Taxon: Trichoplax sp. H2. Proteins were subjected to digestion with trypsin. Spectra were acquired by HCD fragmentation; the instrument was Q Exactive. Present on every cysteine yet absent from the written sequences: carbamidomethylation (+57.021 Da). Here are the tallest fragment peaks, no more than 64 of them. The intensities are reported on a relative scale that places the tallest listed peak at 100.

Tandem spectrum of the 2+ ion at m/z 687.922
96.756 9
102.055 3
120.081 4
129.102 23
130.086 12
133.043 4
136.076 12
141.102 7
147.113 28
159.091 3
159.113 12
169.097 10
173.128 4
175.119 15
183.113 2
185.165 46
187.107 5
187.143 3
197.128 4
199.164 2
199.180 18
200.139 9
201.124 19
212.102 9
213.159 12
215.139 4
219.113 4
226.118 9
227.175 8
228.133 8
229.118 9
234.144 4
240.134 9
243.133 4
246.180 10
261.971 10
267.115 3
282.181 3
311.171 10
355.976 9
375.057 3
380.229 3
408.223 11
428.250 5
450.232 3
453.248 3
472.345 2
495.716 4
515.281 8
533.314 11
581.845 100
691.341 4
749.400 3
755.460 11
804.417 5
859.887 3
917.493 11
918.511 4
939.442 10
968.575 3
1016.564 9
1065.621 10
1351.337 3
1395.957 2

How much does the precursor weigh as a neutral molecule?
First m/z − 1.00728, then × 2: 1373.829 Da.

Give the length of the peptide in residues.
Peptide length = 13 residues.

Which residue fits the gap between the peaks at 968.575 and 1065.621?
Gap: 97.046 | Match: proline (P) | Residue mass: 97.053

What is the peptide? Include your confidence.
VLPPNVPGEILVK
Probability: 0.99
Other candidates: nothing close

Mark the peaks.
y(1): 147.11
y(2): 246.18
y(4): 472.35
y(7): 755.46
y(9): 968.58
y(10): 1065.62
y(10)^2: 533.31
y(11)^2: 581.85
b(2): 213.16
b(10): 1016.56
y(1)-H2O: 129.10
y(1)-NH3: 130.09
a(2): 185.17
int(VP): 197.13
int(IL-CO): 199.18
int(PN): 212.10
int(EI-CO): 215.14
int(IL): 227.18
int(EI): 243.13
int(PNV): 311.17
int(PPNV): 408.22
imm E: 102.06